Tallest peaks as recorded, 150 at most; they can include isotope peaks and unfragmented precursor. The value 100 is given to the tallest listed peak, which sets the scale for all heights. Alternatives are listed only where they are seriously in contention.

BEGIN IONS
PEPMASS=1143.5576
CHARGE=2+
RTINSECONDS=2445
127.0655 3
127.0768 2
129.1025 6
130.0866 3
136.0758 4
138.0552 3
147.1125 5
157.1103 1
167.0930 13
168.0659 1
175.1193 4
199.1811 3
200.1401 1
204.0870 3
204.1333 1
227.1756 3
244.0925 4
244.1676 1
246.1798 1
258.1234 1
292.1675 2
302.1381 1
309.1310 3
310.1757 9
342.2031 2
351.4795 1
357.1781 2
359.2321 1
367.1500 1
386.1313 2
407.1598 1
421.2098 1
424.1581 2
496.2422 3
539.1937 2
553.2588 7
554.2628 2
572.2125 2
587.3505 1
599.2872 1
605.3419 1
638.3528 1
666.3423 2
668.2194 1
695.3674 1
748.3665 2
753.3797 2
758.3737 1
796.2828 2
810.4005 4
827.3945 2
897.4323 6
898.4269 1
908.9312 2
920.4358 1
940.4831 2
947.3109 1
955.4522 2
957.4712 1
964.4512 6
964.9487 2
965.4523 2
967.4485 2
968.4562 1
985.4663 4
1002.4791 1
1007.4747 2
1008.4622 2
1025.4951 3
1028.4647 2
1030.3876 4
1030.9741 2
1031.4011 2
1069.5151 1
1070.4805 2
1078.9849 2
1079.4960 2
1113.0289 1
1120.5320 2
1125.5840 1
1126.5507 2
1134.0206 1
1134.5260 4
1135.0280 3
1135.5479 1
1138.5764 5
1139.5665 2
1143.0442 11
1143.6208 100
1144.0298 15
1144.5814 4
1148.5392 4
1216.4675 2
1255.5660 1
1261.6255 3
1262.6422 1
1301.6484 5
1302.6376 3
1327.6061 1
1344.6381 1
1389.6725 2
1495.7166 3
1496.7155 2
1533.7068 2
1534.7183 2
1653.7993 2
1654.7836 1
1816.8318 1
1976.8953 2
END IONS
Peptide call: LIDQYGTH(cam)YLQSGSLGGEYK
Reliability: fairly high
Precursor error: +1.8 ppm; Share of listed intensity explained: 35%; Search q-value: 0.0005; Residues the ladder does not order: G6-T7, G17-E18
Identified fragments: 129.1025 (y1-H2O), 130.0866 (y1-NH3), 136.0758 (immonium Y), 147.1125 (y1), 199.1811 (a2), 227.1756 (b2), 244.0925 (int. DQ), 292.1675 (y2-H2O), 310.1757 (y2), 342.2031 (b3), 357.1781 (int. IDQ), 407.1598 (int. DQY), 421.2098 (y3-H2O), 496.2422 (y4), 553.2588 (y5), 554.2628 (y5 13C), 666.3423 (y6), 748.3665 (y13^2), 753.3797 (y7), 758.3737 (b13-H2O^2), 810.4005 (y8), 827.3945 (y15^2), 897.4323 (y9), 908.9312 (y16^2), 964.4512 (y17-NH3^2), 964.9487 (y17-NH3^2 13C), 965.4523 (y17-NH3^2 13C2), 967.4485 (b8-H2O), 968.4562 (b8-H2O 13C), 985.4663 (b8), 1007.4747 (y10-H2O), 1008.4622 (y10-NH3), 1025.4951 (y10), 1138.5764 (y11), 1148.5392 (b9), 1261.6255 (b10), 1301.6484 (y12), 1389.6725 (b11), 1495.7166 (y13), 1496.7155 (y13 13C), 1533.7068 (b13), 1534.7183 (b13 13C), 1653.7993 (y15), 1816.8318 (y16)

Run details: Proteolysis was carried out with trypsin. Spectra from Q Exactive HF, fragmentation method HCD.